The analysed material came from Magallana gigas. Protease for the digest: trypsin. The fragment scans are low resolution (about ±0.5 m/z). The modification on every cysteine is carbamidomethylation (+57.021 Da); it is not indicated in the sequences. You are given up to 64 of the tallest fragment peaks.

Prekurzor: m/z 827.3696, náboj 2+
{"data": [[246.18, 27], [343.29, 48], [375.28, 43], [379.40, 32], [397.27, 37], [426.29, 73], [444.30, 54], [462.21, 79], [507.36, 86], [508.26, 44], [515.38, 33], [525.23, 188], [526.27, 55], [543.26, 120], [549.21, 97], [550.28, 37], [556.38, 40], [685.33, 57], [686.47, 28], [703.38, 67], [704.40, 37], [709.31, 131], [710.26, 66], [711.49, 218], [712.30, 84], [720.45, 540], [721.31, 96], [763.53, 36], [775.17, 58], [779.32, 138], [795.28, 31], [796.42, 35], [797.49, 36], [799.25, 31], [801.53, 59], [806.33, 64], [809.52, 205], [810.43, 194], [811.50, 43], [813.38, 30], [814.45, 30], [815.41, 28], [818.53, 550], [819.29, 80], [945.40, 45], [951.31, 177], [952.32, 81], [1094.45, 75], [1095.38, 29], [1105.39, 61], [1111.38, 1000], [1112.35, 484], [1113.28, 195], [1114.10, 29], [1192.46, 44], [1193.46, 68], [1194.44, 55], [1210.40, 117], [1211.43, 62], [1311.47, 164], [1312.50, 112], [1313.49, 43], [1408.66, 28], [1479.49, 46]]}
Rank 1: TLQTVCQNCSSEAR
Reliability: near certain
Modifications: only the fixed ones; Formula: C63H108N22O26S2; Monoisotopic mass: 1652.7247 Da; Share of listed intensity explained: 74%; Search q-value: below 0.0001; Neutral mass: 1652.725 Da; Stretches of unproven order: T1-L2, Q7-N8
Ions assigned: 246.18 is y2; 343.29 is b3; 375.28 is y3; 426.29 is b4-H2O; 462.21 is y4; 515.38 is a5; 525.23 is b5-H2O; 543.26 is b5; 549.21 is y5; 550.28 is y5 iso1; 556.38 is y9 2+; 685.33 is b6-H2O; 686.47 is b6-H2O iso1; 703.38 is b6; 704.40 is b6 iso1; 709.31 is y6; 710.26 is y6 iso1; 711.49 is y12-H2O 2+; 720.45 is y12 2+; 806.33 is y7-NH3; 813.38 is b7-H2O; 818.53 is precursor-H2O 2+; 945.40 is b8; 951.31 is y8; 952.32 is y8 iso1; 1094.45 is y9-NH3; 1095.38 is y9-NH3 iso1; 1105.39 is b9; 1111.38 is y9; 1112.35 is y9 iso1; 1193.46 is y10-NH3; 1194.44 is y10-NH3 iso1; 1210.40 is y10; 1211.43 is y10 iso1; 1311.47 is y11; 1312.50 is y11 iso1; 1408.66 is b12; 1479.49 is b13